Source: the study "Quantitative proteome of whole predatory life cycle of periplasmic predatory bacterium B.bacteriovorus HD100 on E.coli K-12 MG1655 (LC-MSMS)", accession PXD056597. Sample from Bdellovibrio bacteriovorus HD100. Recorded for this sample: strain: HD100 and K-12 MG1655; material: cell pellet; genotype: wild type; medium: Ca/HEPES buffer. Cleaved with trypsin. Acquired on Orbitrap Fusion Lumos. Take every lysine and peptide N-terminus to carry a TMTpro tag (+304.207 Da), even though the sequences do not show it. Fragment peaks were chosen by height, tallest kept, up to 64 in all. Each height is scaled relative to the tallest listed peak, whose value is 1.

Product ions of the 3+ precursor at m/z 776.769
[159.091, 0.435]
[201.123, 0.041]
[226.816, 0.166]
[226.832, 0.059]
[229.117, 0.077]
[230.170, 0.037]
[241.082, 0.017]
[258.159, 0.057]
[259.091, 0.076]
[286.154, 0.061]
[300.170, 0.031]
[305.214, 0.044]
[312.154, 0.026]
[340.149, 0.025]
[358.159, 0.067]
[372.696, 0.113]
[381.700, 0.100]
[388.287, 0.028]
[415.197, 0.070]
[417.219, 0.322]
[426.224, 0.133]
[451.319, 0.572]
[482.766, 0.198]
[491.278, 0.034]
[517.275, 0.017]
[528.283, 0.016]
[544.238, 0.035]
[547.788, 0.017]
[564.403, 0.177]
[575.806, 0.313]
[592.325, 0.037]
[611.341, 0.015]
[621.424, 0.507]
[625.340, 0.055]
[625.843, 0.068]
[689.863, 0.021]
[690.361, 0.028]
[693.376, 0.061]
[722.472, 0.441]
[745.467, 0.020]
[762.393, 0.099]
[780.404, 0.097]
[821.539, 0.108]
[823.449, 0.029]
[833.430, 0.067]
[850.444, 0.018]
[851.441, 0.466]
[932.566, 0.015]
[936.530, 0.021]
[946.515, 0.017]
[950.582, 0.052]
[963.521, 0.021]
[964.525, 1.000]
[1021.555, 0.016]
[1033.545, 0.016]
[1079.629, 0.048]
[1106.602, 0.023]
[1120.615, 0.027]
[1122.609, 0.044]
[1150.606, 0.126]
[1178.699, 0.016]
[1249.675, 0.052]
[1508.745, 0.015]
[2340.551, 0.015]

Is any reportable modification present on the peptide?
None.

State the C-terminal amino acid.
Lysine, i.e. K.

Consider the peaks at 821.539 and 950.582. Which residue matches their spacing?
Here the gap is 129.043, a match for glutamate (E) with its residue mass of 129.043.

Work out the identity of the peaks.
ion	m/z
b7	964.525
y1	451.319
y3	621.424
b6	851.441
y4	722.472
immonium W	159.091
y2	564.403
b8	1150.606
y5	821.539
b5-H2O	762.393
b5	780.404
internal VE	229.117
internal EE	259.091
internal WVE	415.197
b6-H2O	833.430
internal VEE	358.159
internal WV	286.154
b4	693.376
internal WV-CO	258.159
y6	950.582
b9	1249.675
y7	1079.629
a8	1122.609
intact tag	305.214
internal VT	201.123
b3	592.325
internal WVEE	544.238
b2	491.278
internal LW	300.170
a6	823.449
internal VEE-H2O	340.149
a7	936.530
internal EE-H2O	241.082
b7-H2O	946.515
internal LWVE	528.283
y8	1178.699
y6-H2O	932.566

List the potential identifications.
GETTSALWVEEVTGLK (very high)

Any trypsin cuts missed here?
None present.

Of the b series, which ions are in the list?
b2, b3, b4, b5, b6, b7, b8 and b9.